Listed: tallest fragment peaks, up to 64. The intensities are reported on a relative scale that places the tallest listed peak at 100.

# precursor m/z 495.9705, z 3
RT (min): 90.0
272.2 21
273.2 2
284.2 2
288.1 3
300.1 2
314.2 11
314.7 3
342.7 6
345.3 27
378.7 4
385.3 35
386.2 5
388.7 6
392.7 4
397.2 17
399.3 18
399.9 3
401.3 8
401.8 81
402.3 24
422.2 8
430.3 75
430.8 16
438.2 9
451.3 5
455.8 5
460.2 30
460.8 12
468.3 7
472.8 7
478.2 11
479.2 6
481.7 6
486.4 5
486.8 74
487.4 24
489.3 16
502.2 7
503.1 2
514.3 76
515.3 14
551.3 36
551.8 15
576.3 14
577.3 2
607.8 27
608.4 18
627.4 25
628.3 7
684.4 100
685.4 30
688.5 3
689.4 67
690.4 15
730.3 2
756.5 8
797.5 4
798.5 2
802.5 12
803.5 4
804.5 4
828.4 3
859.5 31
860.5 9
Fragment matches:
y2	272.2
y3	385.3
y4	514.3
y5	627.4
y5^2	314.2
y6	684.4
y6^2	342.7
y7	797.5
y7^2	399.3
y8^2	455.8
b3	576.3
b4	689.4
b5	802.5
b5^2	401.8
b6	859.5
b6^2	430.3
b7^2	486.8
b8^2	551.3
b9^2	607.8
y3 iso1	386.2
y4 iso1	515.3
b3 iso1	577.3
y5 iso1	628.3
y6 iso1	685.4
b4 iso1	690.4
y7 iso1	798.5
b5 iso1	803.5
b6 iso1	860.5
Putative peptide: (+304.21)-AAELLGIEIPR, 0.99
Mods: a TMTpro tag on the N-terminus
Error: +0.6 ppm
Observed mass: 1484.890 Da
Residues whose order the peaks leave open: A1-E3, P10-R11

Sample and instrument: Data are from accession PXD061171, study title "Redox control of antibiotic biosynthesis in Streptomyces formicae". Species sampled: Streptomyces formicae. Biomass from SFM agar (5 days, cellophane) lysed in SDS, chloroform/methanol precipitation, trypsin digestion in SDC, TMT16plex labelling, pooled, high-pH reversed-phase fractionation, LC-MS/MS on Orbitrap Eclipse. Conditions of this sample: material: whole-cell biomass; medium: SFM agar; time: 5 days growth. The digesting enzyme was trypsin. Recorded with CID fragmentation (instrument: Orbitrap Eclipse). The fragment scans are low resolution (about ±0.5 m/z).